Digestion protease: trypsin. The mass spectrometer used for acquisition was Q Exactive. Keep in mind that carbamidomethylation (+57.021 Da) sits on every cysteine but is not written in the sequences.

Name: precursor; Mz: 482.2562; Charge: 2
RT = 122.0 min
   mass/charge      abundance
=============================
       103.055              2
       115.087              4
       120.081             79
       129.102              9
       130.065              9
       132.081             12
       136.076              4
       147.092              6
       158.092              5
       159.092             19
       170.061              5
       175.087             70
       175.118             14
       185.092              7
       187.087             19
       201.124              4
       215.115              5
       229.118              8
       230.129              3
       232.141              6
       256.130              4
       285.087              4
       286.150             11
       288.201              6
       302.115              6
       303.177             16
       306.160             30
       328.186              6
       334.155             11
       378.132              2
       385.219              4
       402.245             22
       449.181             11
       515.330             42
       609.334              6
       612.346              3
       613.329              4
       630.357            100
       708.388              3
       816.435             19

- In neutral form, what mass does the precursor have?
  962.498 Da, calculated as (m/z − 1.00728) × 2.

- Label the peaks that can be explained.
  y1 +R = 175.118, y2 +G = 232.141, y3 +A = 303.177, y4 +V = 402.245, y5 +L = 515.330, y6 +D = 630.357, y7 +W = 816.435, b2 +FW = 334.155, b3 +D = 449.181, y1-17 = 158.092, y2-17 = 215.115, y3-17 = 286.150, y4-17 = 385.219, y6-18 = 612.346, y6-17 = 613.329, a2 = 306.160, internal DL-28 = 201.124, internal DL = 229.118, internal WD = 302.115, internal DLV = 328.186, F immonium = 120.081, W immonium = 159.092

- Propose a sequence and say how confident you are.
  FWDLVAGR (firm)